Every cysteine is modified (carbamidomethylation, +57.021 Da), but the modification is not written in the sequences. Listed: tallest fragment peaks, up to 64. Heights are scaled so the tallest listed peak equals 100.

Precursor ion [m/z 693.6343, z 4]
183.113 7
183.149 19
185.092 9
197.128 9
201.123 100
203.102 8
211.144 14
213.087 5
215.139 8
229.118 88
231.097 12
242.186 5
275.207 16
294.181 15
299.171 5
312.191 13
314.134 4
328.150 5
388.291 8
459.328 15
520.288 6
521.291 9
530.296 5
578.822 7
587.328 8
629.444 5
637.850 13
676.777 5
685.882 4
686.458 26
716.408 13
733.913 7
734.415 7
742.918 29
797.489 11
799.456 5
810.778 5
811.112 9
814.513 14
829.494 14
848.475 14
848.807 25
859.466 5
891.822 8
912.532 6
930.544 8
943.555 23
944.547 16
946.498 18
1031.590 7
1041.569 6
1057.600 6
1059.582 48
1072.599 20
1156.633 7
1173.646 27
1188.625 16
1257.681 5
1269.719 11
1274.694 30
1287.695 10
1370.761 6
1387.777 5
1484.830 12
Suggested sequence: VELSYRPVITEPLTTEEQGGIALKK (99%)
Molecular formula: C124H207N31O40
Theoretical neutral mass: 2770.5117 Da
Bond coverage: 14 of 24
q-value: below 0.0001
Source protein: Succinate dehydrogenase flavoprotein subunit (sdhA, Q5LXE8)
Organism: Ruegeria pomeroyi
Ion assignments:
ion	m/z
y2	275.207
y3	388.291
y4	459.328
y7	686.458
y8	814.513
y9	943.555
y10	1072.599
y11	1173.646
y11 2+	587.328
y12	1274.694
y12 2+	637.850
y13	1387.777
y14	1484.830
y14 2+	742.918
y22 3+	810.778
y23 3+	848.475
b2	229.118
b9	1057.600
b11	1287.695
y8-NH3	797.489
y13-NH3	1370.761
y13-NH3 2+	685.882
y14-H2O 2+	733.913
a2	201.123
internal PL-CO	183.149
internal TT-H2O	185.092
internal PV	197.128
internal TT	203.102
internal PL	211.144
internal TE-H2O	213.087
internal IT	215.139
internal TE	231.097
internal LK	242.186
internal PLT-H2O	294.181
internal GGIA	299.171
internal PLT	312.191
internal TEP	328.150
internal LSYR	520.288
y14-H2O 2+ isotope	734.415
y22 3+ isotope	811.112
y23 3+ isotope	848.807

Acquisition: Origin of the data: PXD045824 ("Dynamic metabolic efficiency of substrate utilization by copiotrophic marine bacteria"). The study covers Alteromonas macleodii and Ruegeria pomeroyi DSS-3. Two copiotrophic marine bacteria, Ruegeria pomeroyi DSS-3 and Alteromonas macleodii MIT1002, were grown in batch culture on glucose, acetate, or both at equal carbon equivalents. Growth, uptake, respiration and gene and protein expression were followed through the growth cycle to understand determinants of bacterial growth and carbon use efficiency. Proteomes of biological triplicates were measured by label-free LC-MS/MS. The sample: strain: DSS-3; material: cells; medium: acetate. Digestion protease: trypsin. Recorded on Orbitrap Fusion.